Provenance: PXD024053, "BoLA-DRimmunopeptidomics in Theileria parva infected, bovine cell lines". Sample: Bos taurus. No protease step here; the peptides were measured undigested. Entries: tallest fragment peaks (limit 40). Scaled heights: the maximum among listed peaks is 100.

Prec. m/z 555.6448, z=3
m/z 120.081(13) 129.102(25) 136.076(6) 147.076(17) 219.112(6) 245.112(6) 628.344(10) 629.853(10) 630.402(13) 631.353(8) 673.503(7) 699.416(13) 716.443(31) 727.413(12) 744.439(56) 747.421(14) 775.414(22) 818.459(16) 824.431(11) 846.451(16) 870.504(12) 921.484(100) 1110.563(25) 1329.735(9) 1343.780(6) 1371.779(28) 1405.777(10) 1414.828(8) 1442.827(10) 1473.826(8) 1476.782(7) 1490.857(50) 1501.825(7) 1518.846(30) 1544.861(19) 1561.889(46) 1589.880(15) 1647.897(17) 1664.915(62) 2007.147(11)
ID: NPKKYIPGTKMIFAG, almost certain
Mods: none; Formula: C78H125N19O19S; Calculated monoisotopic mass: 1663.9120 Da; Mass error: +0.4 ppm; Explained intensity: 65%; Cleavages seen: 8 of 14; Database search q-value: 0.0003
Labelled peaks:
147.076: y2 +AG
824.431: y8
921.484: y9 +P
727.413: y13²⁺
631.353: b5
744.439: b6 +I
629.853: b11²⁺
1371.779: b12 +I
1518.846: b13 +F
1589.880: b14 +A
1501.825: b13-NH3
716.443: a6
1343.780: a12
1490.857: a13
1561.889: a14
1664.915: p
628.344: PGTKMI internal
120.081: immonium F
136.076: immonium Y